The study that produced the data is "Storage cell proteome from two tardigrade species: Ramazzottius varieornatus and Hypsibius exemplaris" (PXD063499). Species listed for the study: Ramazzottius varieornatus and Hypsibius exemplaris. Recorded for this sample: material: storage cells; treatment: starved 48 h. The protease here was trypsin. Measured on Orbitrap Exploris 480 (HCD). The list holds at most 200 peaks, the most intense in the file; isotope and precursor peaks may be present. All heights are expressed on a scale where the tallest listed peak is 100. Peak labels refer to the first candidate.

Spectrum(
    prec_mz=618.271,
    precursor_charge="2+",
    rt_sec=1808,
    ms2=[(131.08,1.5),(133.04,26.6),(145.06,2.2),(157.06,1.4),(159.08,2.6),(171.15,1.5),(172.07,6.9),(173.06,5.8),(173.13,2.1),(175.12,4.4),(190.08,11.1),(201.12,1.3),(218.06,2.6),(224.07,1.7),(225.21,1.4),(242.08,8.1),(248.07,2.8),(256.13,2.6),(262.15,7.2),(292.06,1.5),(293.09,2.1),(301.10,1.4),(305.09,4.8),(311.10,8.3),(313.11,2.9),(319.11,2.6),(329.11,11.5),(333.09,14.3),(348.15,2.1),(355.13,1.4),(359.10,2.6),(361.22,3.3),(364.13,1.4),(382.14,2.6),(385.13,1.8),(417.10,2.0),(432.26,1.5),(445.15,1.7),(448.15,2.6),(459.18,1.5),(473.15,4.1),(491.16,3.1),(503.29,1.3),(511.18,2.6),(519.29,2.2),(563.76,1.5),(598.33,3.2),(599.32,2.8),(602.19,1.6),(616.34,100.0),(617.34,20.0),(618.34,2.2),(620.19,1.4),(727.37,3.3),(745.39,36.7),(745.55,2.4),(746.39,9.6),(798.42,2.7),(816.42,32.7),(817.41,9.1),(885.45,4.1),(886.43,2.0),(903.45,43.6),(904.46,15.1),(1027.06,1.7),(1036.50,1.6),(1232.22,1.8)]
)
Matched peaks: 131.08 (internal-SA-CO); 133.04 (immonium C(cam)); 145.06 (a2); 159.08 (internal-SA); 173.06 (b2); 175.12 (y1); 218.06 (internal-GC[+57.0215]); 248.07 (internal-C[+57.0215]S); 256.13 (internal-PSA); 262.15 (y2); 305.09 (a3); 319.11 (internal-C[+57.0215]SA); 333.09 (b3); 361.22 (y3); 432.26 (y4); 448.15 (internal-C[+57.0215]SAE); 473.15 (b5-H2O); 491.16 (b5); 519.29 (y5); 598.33 (y6-H2O); 599.32 (y6-NH3); 602.19 (b6-H2O); 616.34 (y6); 617.34 (y6 iso1); 727.37 (y7-H2O); 745.39 (y7); 746.39 (y7 iso1); 798.42 (y8-H2O); 816.42 (y8); 885.45 (y9-H2O); 886.43 (y9-NH3); 903.45 (y9); 904.46 (y9 iso1)
Matches:
#1 DGC[+57.0215]SAEPSAVSR 99%
Molecular formula: C47H78N16O21S; Calculated mass: 1234.5248 Da; Backbone bonds with an ion: 10 of 11; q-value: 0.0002; Precursor neutral mass: 1234.527 Da; Order not fixed by the main ion series: D1-G2